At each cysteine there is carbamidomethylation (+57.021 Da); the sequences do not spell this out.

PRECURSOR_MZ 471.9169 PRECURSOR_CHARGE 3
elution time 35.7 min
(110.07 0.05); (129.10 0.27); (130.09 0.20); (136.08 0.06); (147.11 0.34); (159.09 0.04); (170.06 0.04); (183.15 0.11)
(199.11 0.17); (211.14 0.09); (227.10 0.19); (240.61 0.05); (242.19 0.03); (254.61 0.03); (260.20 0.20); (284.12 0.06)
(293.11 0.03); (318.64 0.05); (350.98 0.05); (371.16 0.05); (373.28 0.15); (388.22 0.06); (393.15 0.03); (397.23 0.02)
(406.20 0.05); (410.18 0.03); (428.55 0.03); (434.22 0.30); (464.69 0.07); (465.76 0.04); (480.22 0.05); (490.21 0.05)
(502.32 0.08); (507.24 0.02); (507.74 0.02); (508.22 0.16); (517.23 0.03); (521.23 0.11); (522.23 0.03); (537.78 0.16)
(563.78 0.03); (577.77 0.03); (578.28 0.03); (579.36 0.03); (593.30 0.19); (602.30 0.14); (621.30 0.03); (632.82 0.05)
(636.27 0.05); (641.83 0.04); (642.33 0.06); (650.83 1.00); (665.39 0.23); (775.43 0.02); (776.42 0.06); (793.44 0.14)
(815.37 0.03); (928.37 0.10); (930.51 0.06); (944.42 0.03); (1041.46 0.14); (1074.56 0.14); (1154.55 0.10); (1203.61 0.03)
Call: IPEGSHQYELLK
Reliability: 99%
Next best: none
Mods: none | Chemical formula: C64H100N16O20 | Mass error: -0.8 ppm | Intensity explained: 86% | Bond coverage: 10 of 11 | Residues whose order the peaks leave open: G4-S5
Marked peaks: 110.07: imm(H); 129.10: y1-H2O; 130.09: y1-NH3; 136.08: imm(Y); 147.11: y1; 183.15: a2; 199.11: int. PE-CO; 211.14: b2; 227.10: int. PE; 242.19: y2-H2O; 260.20: y2; 284.12: int. PEG; 293.11: int. YE; 371.16: int. PEGS; 373.28: y3; 388.22: y6-H2O++; 397.23: y6++; 406.20: int. YEL; 410.18: int. GSHQ; 434.22: y11+++; 465.76: y7++; 502.32: y4; 508.22: int. PEGSH; 521.23: b9++; 537.78: y9++; 577.77: b10++; 578.28: b10++ M+1; 593.30: y10-H2O++; 602.30: y10++; 621.30: b6; 636.27: int. PEGSHQ; 641.83: y11-H2O++; 642.33: y11-H2O++ M+1; 650.83: y11++; 665.39: y5; 775.43: y6-H2O; 776.42: y6-NH3; 793.44: y6; 930.51: y7; 1041.46: b9; 1074.56: y9; 1154.55: b10

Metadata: Sample: Homo sapiens. The technique used to fragment the peptides was HCD.